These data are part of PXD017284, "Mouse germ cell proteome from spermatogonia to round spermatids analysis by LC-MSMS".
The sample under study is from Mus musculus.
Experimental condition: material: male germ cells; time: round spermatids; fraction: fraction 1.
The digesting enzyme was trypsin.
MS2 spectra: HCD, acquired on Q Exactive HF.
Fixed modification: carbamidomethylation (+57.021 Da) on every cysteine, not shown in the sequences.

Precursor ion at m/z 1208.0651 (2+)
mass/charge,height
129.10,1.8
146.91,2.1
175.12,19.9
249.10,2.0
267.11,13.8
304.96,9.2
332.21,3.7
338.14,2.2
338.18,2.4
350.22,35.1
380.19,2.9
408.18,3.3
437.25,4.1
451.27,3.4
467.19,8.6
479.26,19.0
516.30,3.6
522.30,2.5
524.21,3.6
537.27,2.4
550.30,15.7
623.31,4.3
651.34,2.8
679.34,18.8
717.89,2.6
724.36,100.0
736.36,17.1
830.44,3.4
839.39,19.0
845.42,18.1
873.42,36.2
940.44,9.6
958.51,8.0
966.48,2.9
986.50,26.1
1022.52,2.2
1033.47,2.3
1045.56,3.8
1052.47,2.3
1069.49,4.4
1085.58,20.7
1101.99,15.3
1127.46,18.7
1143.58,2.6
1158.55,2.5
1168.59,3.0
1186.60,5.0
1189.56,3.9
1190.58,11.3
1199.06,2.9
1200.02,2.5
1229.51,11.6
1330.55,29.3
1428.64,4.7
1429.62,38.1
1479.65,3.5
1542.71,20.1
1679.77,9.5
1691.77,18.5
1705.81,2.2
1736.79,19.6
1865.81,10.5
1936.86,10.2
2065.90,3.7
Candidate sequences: {"VLHEAEGHIVTCETN(+0.98)TGEVYR": 0.99}
Modifications: deamidation on N15
Matched intensity: 87%
Taxon: Mus musculus
Assignments:
m/z 175.12: y1+
m/z 249.10: int. HE-H2O
m/z 267.11: int. HE
m/z 332.21: b3-H2O+
m/z 338.14: int. HEA
m/z 338.18: y2+
m/z 350.22: b3+
m/z 380.19: int. LHE
m/z 437.25: y3+
m/z 467.19: int. HEAE
m/z 479.26: b4+
m/z 550.30: b5+
m/z 623.31: y5+
m/z 651.34: a6+
m/z 679.34: b6+
m/z 724.36: y6+
m/z 736.36: b7+
m/z 839.39: y7+
m/z 845.42: a8+
m/z 873.42: b8+
m/z 940.44: y8+
m/z 958.51: a9+
m/z 986.50: b9+
m/z 1033.47: y18++
m/z 1052.47: y9-NH3+
m/z 1069.49: y9+
m/z 1085.58: b10+
m/z 1101.99: y19++
m/z 1158.55: y20++
m/z 1168.59: b11-H2O+
m/z 1186.60: b11+
m/z 1199.06: prec-H2O++
m/z 1229.51: y10+
m/z 1330.55: y11+
m/z 1429.62: y12+
m/z 1542.71: y13+
m/z 1679.77: y14+
m/z 1691.77: b15+
m/z 1736.79: y15+
m/z 1865.81: y16+
m/z 1936.86: y17+
m/z 2065.90: y18+